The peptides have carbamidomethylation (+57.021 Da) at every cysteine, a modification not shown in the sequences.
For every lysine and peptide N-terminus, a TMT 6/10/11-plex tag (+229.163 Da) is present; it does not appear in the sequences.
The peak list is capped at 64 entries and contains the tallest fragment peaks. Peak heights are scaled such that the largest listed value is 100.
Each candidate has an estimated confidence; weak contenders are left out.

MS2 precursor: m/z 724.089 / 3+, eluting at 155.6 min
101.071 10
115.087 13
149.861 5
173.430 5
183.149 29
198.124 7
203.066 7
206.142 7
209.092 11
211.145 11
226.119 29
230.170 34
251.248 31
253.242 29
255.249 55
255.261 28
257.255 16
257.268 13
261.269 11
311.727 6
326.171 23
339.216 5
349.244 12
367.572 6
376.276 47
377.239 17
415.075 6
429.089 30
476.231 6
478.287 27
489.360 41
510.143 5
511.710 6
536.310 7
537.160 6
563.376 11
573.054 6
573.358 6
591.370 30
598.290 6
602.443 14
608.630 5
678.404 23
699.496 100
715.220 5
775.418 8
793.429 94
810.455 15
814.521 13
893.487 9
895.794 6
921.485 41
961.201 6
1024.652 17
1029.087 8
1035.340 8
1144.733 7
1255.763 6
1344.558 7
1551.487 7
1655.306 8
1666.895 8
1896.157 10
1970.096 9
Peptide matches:
- FTISDQPQPIDPLLK: 0.99
Modifications: only the fixed ones
Molecular formula: C95[13C]8H166N20[15N]2O28
Intensity explained: 61%
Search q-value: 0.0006
Protein match: Cullin-associated and neddylation-dissociated 1 (A0A3Q2GPY2)
Position in protein: 995-1009
Protein's organism: Cyprinodon variegatus
Peak identities:
101.07 imm Q
183.15 int. PI-CO
198.12 int. QP-CO
203.07 int. SD
211.15 int. PI
226.12 int. QP
230.17 tag ion
326.17 int. PID
349.24 a1
376.28 y1
377.24 b1
478.29 b2
489.36 y2
536.31 int. PIDPL
563.38 a3
573.36 b3-H2O
591.37 b3
602.44 y3
678.40 b4
699.50 y4
775.42 b5-H2O
793.43 b5
814.52 y5
893.49 a6
921.49 b6
1024.65 y7

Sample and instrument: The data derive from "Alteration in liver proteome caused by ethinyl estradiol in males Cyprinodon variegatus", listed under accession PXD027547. The sample was prepared from Cyprinodon variegatus. Liver proteins extracted in urea/thiourea/CHAPS by sonication, acetone precipitated, trypsin digested, TMT10-plex labelled, pooled, high-pH reversed-phase fractionated into 8 fractions; nanoLC (EASY-nLC) ESI-MS/MS on LTQ Orbitrap Elite. The sample: run type: fraction series; material: liver; sex: male; TMT mix: 5 ethinyl estradiol 100 ng/L pools and 5 solvent control (DMSO) pools; time: 7 days exposure. The digestion used trypsin. The peptides were measured on LTQ Orbitrap Elite.